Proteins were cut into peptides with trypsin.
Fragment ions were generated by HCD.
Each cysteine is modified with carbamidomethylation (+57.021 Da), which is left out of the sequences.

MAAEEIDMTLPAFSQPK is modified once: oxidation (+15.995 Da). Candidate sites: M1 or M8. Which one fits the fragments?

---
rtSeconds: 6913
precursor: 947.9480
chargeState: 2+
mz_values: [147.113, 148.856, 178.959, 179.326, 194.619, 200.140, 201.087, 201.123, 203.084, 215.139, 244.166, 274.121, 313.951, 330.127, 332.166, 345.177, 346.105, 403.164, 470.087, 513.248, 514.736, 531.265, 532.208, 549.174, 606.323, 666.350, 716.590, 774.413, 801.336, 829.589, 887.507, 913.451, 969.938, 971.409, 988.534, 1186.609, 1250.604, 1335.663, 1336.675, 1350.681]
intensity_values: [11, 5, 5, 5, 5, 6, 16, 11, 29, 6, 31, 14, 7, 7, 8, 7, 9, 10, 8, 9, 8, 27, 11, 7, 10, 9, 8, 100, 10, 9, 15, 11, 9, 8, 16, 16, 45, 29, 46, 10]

When tested against b2 at 203.084, b3 at 274.121 and y11 at 1250.604, the placement at M8 holds and the placement at M1 does not. The answer is M8, corresponding to MAAEEIDM(+15.99)TLPAFSQPK.

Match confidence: 99%
Fragment matches: 147.11 [y1]; 201.09 [AE internal]; 203.08 [b2]; 215.14 [TL internal]; 244.17 [y2]; 274.12 [b3]; 330.13 [AEE internal]; 403.16 [b4]; 532.21 [b5]; 606.32 [y5]; 774.41 [y7]; 887.51 [y8]; 988.53 [y9]; 1186.61 [y11-CH4SO]; 1250.60 [y11]